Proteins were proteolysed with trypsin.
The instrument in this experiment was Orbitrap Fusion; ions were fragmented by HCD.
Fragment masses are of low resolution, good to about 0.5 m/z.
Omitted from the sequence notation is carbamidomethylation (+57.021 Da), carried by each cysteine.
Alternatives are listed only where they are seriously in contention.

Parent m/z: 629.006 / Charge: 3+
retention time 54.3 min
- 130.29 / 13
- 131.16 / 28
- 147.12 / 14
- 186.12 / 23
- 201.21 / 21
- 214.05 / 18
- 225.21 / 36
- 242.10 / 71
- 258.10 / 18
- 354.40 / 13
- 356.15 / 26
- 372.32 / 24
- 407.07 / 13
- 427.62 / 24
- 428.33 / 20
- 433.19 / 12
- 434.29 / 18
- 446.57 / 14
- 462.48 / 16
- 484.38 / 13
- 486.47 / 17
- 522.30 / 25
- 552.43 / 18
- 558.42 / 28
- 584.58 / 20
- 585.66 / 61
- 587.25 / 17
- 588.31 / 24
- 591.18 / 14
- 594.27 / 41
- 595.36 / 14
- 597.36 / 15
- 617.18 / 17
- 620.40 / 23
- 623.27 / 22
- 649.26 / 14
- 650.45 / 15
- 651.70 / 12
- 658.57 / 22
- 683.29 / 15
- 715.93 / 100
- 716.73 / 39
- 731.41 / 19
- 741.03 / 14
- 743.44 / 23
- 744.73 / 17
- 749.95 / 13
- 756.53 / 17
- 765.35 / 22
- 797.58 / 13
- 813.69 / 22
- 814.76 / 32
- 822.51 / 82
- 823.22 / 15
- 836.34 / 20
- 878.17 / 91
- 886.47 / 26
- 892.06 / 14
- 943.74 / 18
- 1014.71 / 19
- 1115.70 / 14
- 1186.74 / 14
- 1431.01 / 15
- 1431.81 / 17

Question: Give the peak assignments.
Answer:
* 147.12 = y1
* 743.44 = y8
* 372.32 = y8++
* 814.76 = y9
* 1014.71 = y11
* 1115.70 = y12
* 558.42 = y12++
* 1186.74 = y13
* 594.27 = y13++
* 658.57 = y14++
* 715.93 = y15++
* 765.35 = y16++
* 822.51 = y17++
* 886.47 = y18++
* 242.10 = b2
* 356.15 = b3
* 258.10 = y3-NH3
* 756.53 = y16-H2O++
* 225.21 = b2-NH3
* 214.05 = a2
* 623.27 = precursor-H2O+++

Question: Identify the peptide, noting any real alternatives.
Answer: IQNVDEATAEALGLKGGAK - 99%

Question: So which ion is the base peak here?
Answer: That's y15++ at m/z 715.93, in other words the last 15 residues (DEATAEALGLKGGAK), charge 2+.